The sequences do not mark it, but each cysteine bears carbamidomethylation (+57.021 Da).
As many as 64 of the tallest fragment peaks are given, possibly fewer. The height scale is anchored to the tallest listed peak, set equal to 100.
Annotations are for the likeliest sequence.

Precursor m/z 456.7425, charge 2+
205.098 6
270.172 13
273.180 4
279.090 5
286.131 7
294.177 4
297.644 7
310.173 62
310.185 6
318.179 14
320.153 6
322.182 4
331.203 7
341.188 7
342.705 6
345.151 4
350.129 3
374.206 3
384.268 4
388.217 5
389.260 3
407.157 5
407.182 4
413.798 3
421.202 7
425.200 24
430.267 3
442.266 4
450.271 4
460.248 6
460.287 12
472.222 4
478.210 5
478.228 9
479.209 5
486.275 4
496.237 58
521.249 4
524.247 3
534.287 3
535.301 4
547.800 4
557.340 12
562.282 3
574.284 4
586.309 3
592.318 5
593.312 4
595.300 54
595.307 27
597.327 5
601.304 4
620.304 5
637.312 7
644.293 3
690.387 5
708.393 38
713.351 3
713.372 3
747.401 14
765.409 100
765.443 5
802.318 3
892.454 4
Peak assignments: 310.173 -> y2+, 425.200 -> y3+, 496.237 -> y4+, 595.307 -> y5+, 708.393 -> y6+, 765.409 -> y7+, 205.098 -> b2+, 318.179 -> b3+, 478.228 -> y4-H2O+, 479.209 -> y4-NH3+, 690.387 -> y6-H2O+, 747.401 -> y7-H2O+, 374.206 -> y7-H2O++
Candidate: FGLVADYK (99%)
Modifications: none; Elemental formula: C44H65N9O12; Calculated mass: 911.4753 Da; Precursor mass error: -5.3 ppm; Share of listed intensity explained: 55%; Source protein: Electron transfer flavoprotein subunit alpha (CCNA_00763, A0A0H3C7R1); Specificity: one end was not made by the enzyme

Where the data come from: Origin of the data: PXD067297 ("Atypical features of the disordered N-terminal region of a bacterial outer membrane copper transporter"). Species: Caulobacter vibrioides NA1000. Recorded for this sample: strain: NA1000; medium: PYE. The digest was prepared with trypsin. Instrument | timsTOF Pro.